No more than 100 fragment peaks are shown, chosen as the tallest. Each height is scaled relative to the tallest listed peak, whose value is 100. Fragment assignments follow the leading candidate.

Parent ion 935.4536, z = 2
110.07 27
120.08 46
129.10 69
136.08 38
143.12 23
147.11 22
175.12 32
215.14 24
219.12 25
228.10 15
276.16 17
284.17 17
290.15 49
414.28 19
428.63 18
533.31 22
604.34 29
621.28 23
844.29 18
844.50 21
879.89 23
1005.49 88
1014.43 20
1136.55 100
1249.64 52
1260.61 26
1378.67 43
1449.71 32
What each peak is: {"175.12": "y1", "533.31": "y5", "604.34": "y6", "1005.49": "y10", "1136.55": "y11", "1249.64": "y12", "1378.67": "y13", "1449.71": "y14", "219.12": "b2", "290.15": "b3", "621.28": "b6", "120.08": "immonium F"}
Match: FAAMAEIMGENTAGLSTR [0.99]
Matched intensity: 58% | Bond coverage: 10 of 17 | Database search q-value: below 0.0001 | Source protein: L-threonine dehydrogenase (C3Y92_00550, A0A4P6HFU0) | Position in protein: 304-321 | Neutral mass: 1868.893 Da | Residues whose order the peaks leave open: F1-A2, G9-T12, G14-T17

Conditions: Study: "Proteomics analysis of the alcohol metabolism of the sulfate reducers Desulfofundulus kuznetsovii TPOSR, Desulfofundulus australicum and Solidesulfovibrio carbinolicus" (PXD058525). The sample: material: cells; genotype: wild type; treatment: electron donor: methanol; dose: 20 mM; medium: sulfate basal medium with cobalt and vitamin B12; time: mid-exponential phase. Digestion of the proteins employed trypsin. Instrument used: Orbitrap Exploris 480. Fragmentation used: HCD.